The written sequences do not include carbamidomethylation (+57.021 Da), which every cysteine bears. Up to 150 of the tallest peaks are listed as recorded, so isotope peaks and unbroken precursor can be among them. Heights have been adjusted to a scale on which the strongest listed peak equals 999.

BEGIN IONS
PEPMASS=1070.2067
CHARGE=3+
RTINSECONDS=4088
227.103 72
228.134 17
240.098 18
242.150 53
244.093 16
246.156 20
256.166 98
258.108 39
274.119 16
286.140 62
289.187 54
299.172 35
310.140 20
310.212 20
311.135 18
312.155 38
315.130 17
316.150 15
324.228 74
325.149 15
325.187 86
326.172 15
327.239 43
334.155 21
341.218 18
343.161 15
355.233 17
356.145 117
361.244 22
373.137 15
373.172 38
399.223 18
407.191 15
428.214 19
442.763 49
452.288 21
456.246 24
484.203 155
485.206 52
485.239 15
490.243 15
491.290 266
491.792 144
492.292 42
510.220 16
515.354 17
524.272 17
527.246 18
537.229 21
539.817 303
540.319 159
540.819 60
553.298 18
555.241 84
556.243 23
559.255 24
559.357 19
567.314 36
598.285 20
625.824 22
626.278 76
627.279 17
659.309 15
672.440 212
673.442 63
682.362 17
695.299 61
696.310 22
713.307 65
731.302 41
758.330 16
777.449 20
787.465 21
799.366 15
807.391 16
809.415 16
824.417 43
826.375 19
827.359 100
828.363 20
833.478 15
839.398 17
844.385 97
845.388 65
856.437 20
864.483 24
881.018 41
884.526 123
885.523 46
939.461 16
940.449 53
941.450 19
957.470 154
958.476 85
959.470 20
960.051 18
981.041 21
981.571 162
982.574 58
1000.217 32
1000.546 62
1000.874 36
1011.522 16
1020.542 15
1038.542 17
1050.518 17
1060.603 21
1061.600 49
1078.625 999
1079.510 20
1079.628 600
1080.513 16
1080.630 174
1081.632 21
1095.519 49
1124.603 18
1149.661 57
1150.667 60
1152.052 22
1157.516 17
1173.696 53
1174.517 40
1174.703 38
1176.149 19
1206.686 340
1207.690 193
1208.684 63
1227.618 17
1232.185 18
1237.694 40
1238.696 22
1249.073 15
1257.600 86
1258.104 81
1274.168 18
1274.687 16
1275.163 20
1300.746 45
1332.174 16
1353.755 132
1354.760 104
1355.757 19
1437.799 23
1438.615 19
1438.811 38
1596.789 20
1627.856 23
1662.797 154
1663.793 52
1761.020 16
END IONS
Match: IGDLMENAIPEEQAASWFGAPPPDLTLVAR
Match probability: 0.90
Runners-up: nothing close
Monoisotopic mass: 3207.5911 Da | Precursor error: +2.2 ppm | Backbone bonds with an ion: 15 of 29 | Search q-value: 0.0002 | Source protein: Ubiquinol--cytochrome c reductase, cytochrome C1 (VSAL_I2660, B6ELJ1) | Taxon: Aliivibrio salmonicida | Observed mass: 3207.598 Da | Order not fixed by the main ion series: I1-D3, M5-E6, N7-A8, P10-W17, T26-V28, A29-R30
Peak annotations:
int(PE)	227.10
int(EQ-H2O)	240.10
int(EN)	244.09
y2	246.16
int(EQ)	258.11
int(SW)	274.12
b3	286.14
int(NAI)	299.17
int(PPD)	310.14
int(ENA)	315.13
int(PDL)	326.17
int(WF)	334.16
int(PEE)	356.15
b4	399.22
int(PPPD)	407.19
int(ENAI)	428.21
y8++	442.76
int(PEEQ)	484.20
int(PEEQ) isotope	485.21
y9++	491.29
y9++ isotope	491.79
y9++ 2nd isotope	492.29
int(PPDLT)	524.27
y10++	539.82
y10++ isotope	540.32
y10++ 2nd isotope	540.82
int(PEEQA)	555.24
int(PEEQA) isotope	556.24
y5	559.36
int(PEEQAA)	626.28
int(PEEQAA) isotope	627.28
b6	659.31
y6	672.44
y6 isotope	673.44
y7	787.47
b8-H2O	826.38
b8-NH3	827.36
b8-NH3 isotope	828.36
b8	844.39
b8 isotope	845.39
y8	884.53
y8 isotope	885.52
b9-H2O	939.46
b9-NH3	940.45
b9-NH3 isotope	941.45
b9	957.47
b9 isotope	958.48
b9 2nd isotope	959.47
y9	981.57
y9 isotope	982.57
y10-NH3	1061.60
y10	1078.63
y10 isotope	1079.63
y10 2nd isotope	1080.63
y10 3rd isotope	1081.63
y11	1149.66
y11 isotope	1150.67
y12	1206.69
y12 isotope	1207.69
y12 2nd isotope	1208.68
y13	1353.76
y13 isotope	1354.76
y13 2nd isotope	1355.76

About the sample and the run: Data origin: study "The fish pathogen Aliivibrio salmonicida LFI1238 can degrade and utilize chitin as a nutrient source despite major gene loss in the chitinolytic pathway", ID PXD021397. The sample was prepared from Aliivibrio salmonicida LFI1238. Sample conditions: strain: LFI1238; medium: minimal medium with 1% beta-chitin as sole carbon source; time: mid-exponential phase. Proteins were cut into peptides with trypsin. The measurements used Q Exactive as the mass spectrometer and HCD for fragmentation.